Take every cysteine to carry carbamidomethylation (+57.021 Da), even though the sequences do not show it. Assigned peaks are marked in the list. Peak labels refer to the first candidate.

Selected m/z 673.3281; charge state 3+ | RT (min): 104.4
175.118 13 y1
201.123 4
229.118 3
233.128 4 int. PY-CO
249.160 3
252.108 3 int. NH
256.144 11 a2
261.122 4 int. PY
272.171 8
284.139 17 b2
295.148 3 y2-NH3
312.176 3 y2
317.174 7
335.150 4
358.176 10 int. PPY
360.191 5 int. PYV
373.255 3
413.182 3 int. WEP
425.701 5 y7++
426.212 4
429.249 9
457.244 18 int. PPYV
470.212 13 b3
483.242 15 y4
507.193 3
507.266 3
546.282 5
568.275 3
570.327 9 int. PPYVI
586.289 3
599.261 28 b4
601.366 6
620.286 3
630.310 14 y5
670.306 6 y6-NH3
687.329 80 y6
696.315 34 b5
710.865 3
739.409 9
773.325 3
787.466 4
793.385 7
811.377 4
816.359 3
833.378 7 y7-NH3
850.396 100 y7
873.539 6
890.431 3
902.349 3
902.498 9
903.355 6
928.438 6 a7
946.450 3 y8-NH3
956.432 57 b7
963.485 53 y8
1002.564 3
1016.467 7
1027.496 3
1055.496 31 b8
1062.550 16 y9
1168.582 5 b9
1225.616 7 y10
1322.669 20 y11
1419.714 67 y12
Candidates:
  PWWEPPYVIYGFGNHR, almost certain, 99%
Calculated monoisotopic mass: 2016.9635 Da
Intensity explained: 83%
Bonds covered: 13 of 15
From protein: Uncharacterized protein (g.19430, A0A1B6FVW9)
Neutral mass: 2016.962 Da

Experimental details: Experimental condition: organism: Cuerna striata; material: spermatostyles (pooled from several males); extract: SDS-PAGE gel slice, in-gel tryptic digest; fraction: gel slice 3. Peptides were generated by digestion with trypsin. The experiment used Orbitrap Fusion Lumos as its mass spectrometer.